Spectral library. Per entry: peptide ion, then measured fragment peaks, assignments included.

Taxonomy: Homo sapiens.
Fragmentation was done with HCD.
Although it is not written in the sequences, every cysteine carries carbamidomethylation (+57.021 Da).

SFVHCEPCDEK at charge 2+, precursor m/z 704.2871
101.363,"3.0"
103.409,"2.6"
110.071,"45.3" [immonium H]
110.969,"2.7"
129.102,"15.5" [y(1)-H2O]
130.086,"11.8" [y(1)-NH3]
144.435,"2.9"
147.113,"23.9" [y(1)]
166.061,"4.3"
184.525,"2.5"
186.309,"2.7"
199.960,"2.8"
207.112,"34.8" [a(2)]
209.140,"4.5" [int(VH-CO)]
220.107,"3.8"
227.796,"2.9"
235.107,"55.3" [b(2)]
237.135,"8.8" [int(VH)]
240.133,"3.7"
258.144,"20.1" [y(2)-H2O]
276.155,"32.5" [y(2)]
298.096,"5.6" [int(HC)]
312.169,"2.5"
334.175,"6.1" [b(3)]
366.159,"2.8"
373.120,"5.4" [int(PCD)]
391.181,"8.7" [y(3)]
397.162,"4.2" [int(VHC)]
427.138,"6.7" [int(HCE)]
429.184,"3.6" [b(7)^2]
443.239,"10.8" [a(4)]
471.234,"20.8" [b(4)]
488.203,"2.5"
488.256,"5.1"
489.255,"17.9"
502.163,"6.7" [int(EPCD)]
537.702,"100.0" [y(8)^2]
587.236,"24.6" [y(9)^2]
631.266,"16.9" [b(5)]
648.264,"58.2" [y(5)]
660.781,"7.1"
669.301,"8.0"
695.776,"4.5" [prec-NH3^2]
759.290,"10.0" [y(6)-H2O]
760.306,"33.7" [b(6)]
777.308,"22.1" [y(6)]
791.224,"4.4"
799.252,"11.1"
920.318,"3.7" [y(7)-NH3]
928.314,"5.4"
937.338,"64.3" [y(7)]
1017.375,"5.4"
1074.394,"61.0" [y(8)]
1124.729,"3.6"
1132.416,"21.8" [b(9)]
1173.472,"12.1" [y(9)]
1174.992,"4.9"
1218.737,"4.4"
1259.111,"3.1"
1261.459,"13.1" [b(10)]
Estimated probability: 99%

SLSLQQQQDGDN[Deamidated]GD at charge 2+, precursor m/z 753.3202
101.071,"24.5" [immonium Q]
110.072,"10.2"
127.051,"18.4"
129.066,"8.1"
129.103,"13.1"
134.045,"30.6" [y(1)]
143.118,"8.9"
145.061,"23.5"
146.093,"8.2"
173.056,"51.0" [y(2)-H2O]
173.129,"100.0" [a(2)]
191.066,"23.1" [y(2)]
198.088,"15.0"
201.124,"87.5" [b(2)]
239.114,"15.7"
240.098,"36.6"
242.150,"14.4" [int(LQ)]
244.093,"9.7" [int(QD)]
257.125,"36.8" [int(QQ)]
270.072,"21.2"
270.145,"69.6" [b(3)-H2O]
288.083,"55.6" [y(3)-H2O]
288.156,"54.7" [b(3)]
306.093,"49.6" [y(3)]
311.172,"8.3" [int(SLQ-H2O)]
327.130,"7.4"
329.182,"21.5" [int(SLQ)]
351.130,"14.1"
355.125,"8.6"
355.234,"11.0"
367.173,"11.3"
368.157,"28.0"
383.229,"35.3" [b(4)-H2O]
385.099,"8.3"
385.183,"13.9" [int(QQQ)]
398.131,"8.6"
398.204,"9.1"
399.115,"7.5"
401.239,"9.5" [b(4)]
403.110,"13.5" [y(4)-H2O]
416.141,"8.2" [int(QDGD)]
421.121,"19.5" [y(4)]
442.121,"11.7"
457.241,"7.5" [int(SLQQ)]
460.132,"21.7" [y(5)-H2O]
478.142,"12.7" [y(5)]
482.200,"7.3"
483.185,"9.0"
511.288,"8.6" [b(5)-H2O]
513.158,"7.2"
526.190,"7.2"
527.174,"8.8"
529.299,"11.4" [b(5)]
547.331,"7.5"
575.159,"15.1" [y(6)-H2O]
593.169,"10.9" [y(6)]
639.348,"7.4" [b(6)-H2O]
654.248,"9.0"
657.358,"13.3" [b(6)]
703.218,"10.2" [y(7)-H2O]
721.229,"10.7" [y(7)]
785.416,"8.9" [b(7)]
831.276,"12.6" [y(8)-H2O]
959.336,"8.0" [y(9)-H2O]
Estimated probability: 99%

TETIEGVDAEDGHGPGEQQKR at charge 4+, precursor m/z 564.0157
129.102,"61.5" [int(GV-CO)]
130.086,"7.2"
136.075,"19.5"
140.070,"16.5"
147.113,"13.2"
157.097,"6.0" [int(GV)]
159.076,"11.1" [int(EG-CO)]
168.065,"8.5"
169.060,"6.9" [int(EG-H2O)]
175.119,"29.7" [y(1)]
185.092,"12.3"
187.071,"16.6" [int(EG)]
187.144,"100.0" [int(TI-CO)]
189.087,"9.0"
195.087,"8.4" [int(GH)]
203.102,"71.5" [a(2)]
213.087,"6.9" [b(2)-H2O]
215.139,"28.1" [int(TI)]
217.081,"7.2"
231.097,"65.1" [b(2)]
240.134,"13.7"
243.134,"8.3" [int(IE)]
250.118,"6.4"
258.145,"7.5"
268.129,"7.2"
272.124,"8.3" [int(GVD)]
276.154,"6.3"
303.213,"6.7" [y(2)]
314.134,"23.9" [b(3)-H2O]
332.145,"22.9" [b(3)]
383.156,"12.2"
399.223,"9.0" [int(IEGV)]
431.272,"7.0" [y(3)]
450.237,"10.0" [y(8)^2]
484.231,"6.5"
484.733,"14.2"
518.766,"12.6" [y(9)^2]
529.760,"6.4"
546.290,"6.7"
547.275,"18.3" [y(10)^2]
559.330,"12.8" [y(4)]
597.227,"6.2"
599.375,"12.0"
604.791,"13.9" [y(11)^2]
625.221,"5.9"
660.308,"10.2" [y(12)-H2O^2]
669.312,"15.7" [y(12)^2]
682.244,"7.1"
704.830,"29.1" [y(13)^2]
753.342,"9.4" [y(14)-H2O^2]
753.838,"14.4" [y(14)-H2O^2 13C]
762.344,"39.4" [y(14)^2]
762.844,"42.7" [y(14)^2 13C]
773.901,"11.7"
812.378,"7.2"
840.390,"15.2" [y(16)^2]
842.446,"33.4" [y(7)]
871.407,"6.1"
895.905,"10.8" [y(17)-H2O^2]
899.467,"51.4" [y(8)]
904.910,"11.3" [y(17)^2]
905.409,"14.4" [y(17)^2 13C]
1093.543,"7.5" [y(10)]
1208.575,"6.5" [y(11)]
Estimated probability: 99%

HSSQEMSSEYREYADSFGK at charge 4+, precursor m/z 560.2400
110.071,"24.3" [immonium H]
120.080,"12.5" [immonium F]
129.102,"19.1" [y(1)-H2O]
130.050,"4.8"
130.086,"7.9" [y(1)-NH3]
133.086,"4.3"
136.075,"14.5" [immonium Y]
147.112,"8.1" [y(1)]
175.071,"3.2" [int(SS)]
175.118,"6.1"
179.092,"3.2"
186.123,"8.0" [y(2)-H2O]
187.107,"3.5" [y(2)-NH3]
204.133,"26.2" [y(2)]
207.085,"6.0" [b(2)-H2O]
225.097,"30.7" [b(2)]
234.098,"3.6"
241.080,"8.4"
246.097,"9.3"
250.118,"5.3"
258.107,"3.4" [int(QE)]
264.107,"5.0"
267.600,"4.4"
276.108,"4.2"
285.118,"3.7" [b(5)^2]
294.117,"5.9" [b(3)-H2O]
311.144,"5.0"
312.128,"6.5" [b(3)]
329.155,"13.8"
334.203,"4.5"
351.200,"9.3" [y(3)]
422.177,"14.1" [b(4)-H2O]
438.233,"34.9" [y(4)]
440.186,"32.0" [b(4)]
533.208,"4.2"
541.231,"9.3" [a(5)]
543.298,"5.9"
551.220,"13.5" [b(5)-H2O]
552.206,"8.0" [b(5)-NH3]
553.267,"8.2"
569.229,"100.0" [b(5)]
618.285,"21.1" [y(10)^2]
624.291,"8.5" [y(6)]
654.693,"3.7"
674.301,"3.4"
682.803,"7.5" [y(11)^2]
700.268,"5.0" [b(6)]
726.319,"19.1" [y(12)^2]
743.818,"4.0"
751.830,"5.3"
752.330,"5.7"
761.332,"4.8" [y(13)-NH3^2]
769.837,"35.5" [y(13)^2]
798.337,"6.2"
826.354,"3.6" [y(14)-H2O^2]
835.360,"5.0" [y(14)^2]
835.854,"5.8" [y(14)^2 13C]
916.404,"3.8" [y(8)]
986.410,"3.2"
1014.411,"5.6"
1101.441,"14.0"
1188.487,"4.0"
1307.548,"4.5"
1335.547,"3.5"
Estimated probability: 99%

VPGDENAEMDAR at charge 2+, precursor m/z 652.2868
102.056,"6.1" [immonium E]
115.087,"1.9"
127.050,"2.0"
129.103,"7.6"
136.076,"14.7"
147.113,"3.7"
148.061,"2.6"
154.707,"1.8"
155.081,"6.6" [int(PG)]
169.134,"8.6" [a(2)]
173.057,"1.8" [int(GD)]
175.120,"11.2" [y(1)]
185.165,"2.2"
197.129,"6.2" [b(2)]
199.072,"2.1"
201.125,"2.6"
207.113,"3.9"
213.088,"2.1"
213.160,"2.8"
229.120,"2.7"
241.083,"2.9"
246.157,"55.8" [y(2)]
247.157,"2.0"
259.094,"1.7"
261.127,"2.0"
266.124,"2.0"
270.109,"9.5" [int(PGD)]
272.172,"2.3"
284.124,"2.1"
342.203,"2.1"
343.209,"2.8"
355.071,"2.2"
359.032,"2.9"
361.183,"1.8" [y(3)]
369.182,"2.1" [b(4)]
399.154,"6.5" [int(PGDE)]
432.143,"2.3"
443.239,"1.8"
492.228,"3.1" [y(4)]
493.219,"1.7"
496.169,"2.0"
503.178,"2.0"
571.293,"2.8"
593.743,"5.8" [y(11)-H2O^2]
602.656,"3.3"
602.750,"100.0" [y(11)^2]
621.263,"10.5" [y(5)]
643.777,"2.2" [prec-NH3^2]
645.271,"2.2"
682.184,"2.2"
692.300,"9.4" [y(6)]
699.357,"2.5"
768.329,"2.5"
804.361,"2.3"
806.349,"9.6" [y(7)]
845.348,"2.6"
919.368,"3.5"
935.394,"10.3" [y(8)]
941.336,"3.2"
959.336,"11.3"
1050.413,"6.1" [y(9)]
1058.409,"6.2" [b(10)]
1107.442,"24.3" [y(10)]
1204.474,"3.6" [y(11)]
Estimated probability: 99%